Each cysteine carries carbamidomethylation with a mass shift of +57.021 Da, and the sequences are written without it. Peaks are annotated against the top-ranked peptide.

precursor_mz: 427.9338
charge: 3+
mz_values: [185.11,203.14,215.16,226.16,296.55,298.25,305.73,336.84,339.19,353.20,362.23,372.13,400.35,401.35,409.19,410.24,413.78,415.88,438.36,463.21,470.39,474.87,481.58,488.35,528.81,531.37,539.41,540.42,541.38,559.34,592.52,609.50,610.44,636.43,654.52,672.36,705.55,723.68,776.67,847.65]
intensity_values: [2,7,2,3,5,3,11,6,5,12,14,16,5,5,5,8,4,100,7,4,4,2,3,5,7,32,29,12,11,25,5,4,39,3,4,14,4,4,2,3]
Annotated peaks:
  185.11 b2-H2O
  203.14 b2
  226.16 y2
  298.25 b3-H2O
  305.73 y6^2
  336.84 b7^2
  339.19 y3
  362.23 y7^2
  372.13 b8^2
  413.78 b9-H2O^2
  438.36 y4
  470.39 b5-H2O
  474.87 y10-H2O^2
  488.35 b5
  528.81 b11^2
  531.37 y11-H2O^2 or a6
  539.41 y5
  559.34 b6
  610.44 y6
  672.36 b7
  705.55 y7-H2O
Sequences that fit:
* TTLTAAIATVLAK[+8.0142]	99%
Modifications: a heavy SILAC label on K13
Calculated mass: 1280.7795 Da
Error: +0.1 ppm
Cleavages seen: 8 of 12
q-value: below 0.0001
Protein match: Elongation factor Tu (tuf, A6QEK0)
Location: 26-38
Taxon: Staphylococcus aureus
Precursor neutral mass: 1280.780 Da
Order not fixed by the main ion series: L3-A5, A12-K13

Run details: Sample: Staphylococcus aureus subsp. aureus str. Newman. The study examines how a T-box riboswitch and RNase III/RNase J-mediated RNA decay control the methionine biosynthesis operon metICFE-mdh in Staphylococcus aureus. For proteomics, bacteria grown in chemically defined medium without methionine were given methionine and sampled over time, both for label-free protein quantification and for protein half-life determination by a SILAC-style heavy/light arginine and lysine medium switch. Experimental condition: strain: Newman; material: cells; medium: chemically defined medium without methionine; treatment: methionine addition after methionine deprivation; dose: 10 mM methionine. The protease here was trypsin. MS2 resolution: low (0.5 m/z tolerance).